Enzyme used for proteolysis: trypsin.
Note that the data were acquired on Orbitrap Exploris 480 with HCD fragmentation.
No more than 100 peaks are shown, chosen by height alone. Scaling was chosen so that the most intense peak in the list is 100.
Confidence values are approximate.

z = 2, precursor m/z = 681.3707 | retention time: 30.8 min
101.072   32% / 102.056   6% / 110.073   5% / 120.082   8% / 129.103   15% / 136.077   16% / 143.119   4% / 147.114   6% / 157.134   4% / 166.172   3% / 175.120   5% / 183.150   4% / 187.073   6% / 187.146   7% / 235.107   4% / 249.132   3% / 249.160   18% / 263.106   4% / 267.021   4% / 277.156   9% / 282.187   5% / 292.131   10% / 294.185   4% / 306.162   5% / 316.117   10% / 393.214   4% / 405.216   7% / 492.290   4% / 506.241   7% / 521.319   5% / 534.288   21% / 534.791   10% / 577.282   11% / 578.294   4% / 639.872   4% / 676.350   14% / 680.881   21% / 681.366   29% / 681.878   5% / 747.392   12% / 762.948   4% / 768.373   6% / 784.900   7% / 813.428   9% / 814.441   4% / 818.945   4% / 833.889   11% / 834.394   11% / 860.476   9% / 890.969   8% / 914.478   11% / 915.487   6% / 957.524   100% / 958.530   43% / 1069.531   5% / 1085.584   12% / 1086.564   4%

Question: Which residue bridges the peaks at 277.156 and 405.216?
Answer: It works out to 128.060, which fits glutamine (Q) (residue mass 128.059).

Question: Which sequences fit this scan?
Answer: LYQPLAVAAEMR - 0.99

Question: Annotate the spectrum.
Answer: 101.072 [immonium Q] | 102.056 [immonium E] | 136.077 [immonium Y] | 175.120 [y1] | 249.160 [a2] | 277.156 [b2] | 292.131 [internal-YQ] | 306.162 [y2] | 405.216 [b3] | 506.241 [y4] | 534.288 [y10-H2O^2+] | 534.791 [y10-H2O^2+ M+1] | 577.282 [y5] | 676.350 [y6] | 681.366 [prec^2+] | 747.392 [y7] | 860.476 [y8] | 957.524 [y9] | 958.530 [y9 M+1] | 1085.584 [y10]

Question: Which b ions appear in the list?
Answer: b2 and b3.

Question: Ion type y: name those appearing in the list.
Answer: y1, y2, y4, y5, y6, y7, y8, y9 and y10.

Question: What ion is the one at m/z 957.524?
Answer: The peak at m/z 957.524 is assigned to y9, which represents the last 9 residues (PLAVAAEMR), charge 1+.

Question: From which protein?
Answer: Ubiquinone biosynthesis protein UbiB (C3Y92_04440, A0A4P6HKV1, Solidesulfovibrio carbinolicus), residues 189 to 200.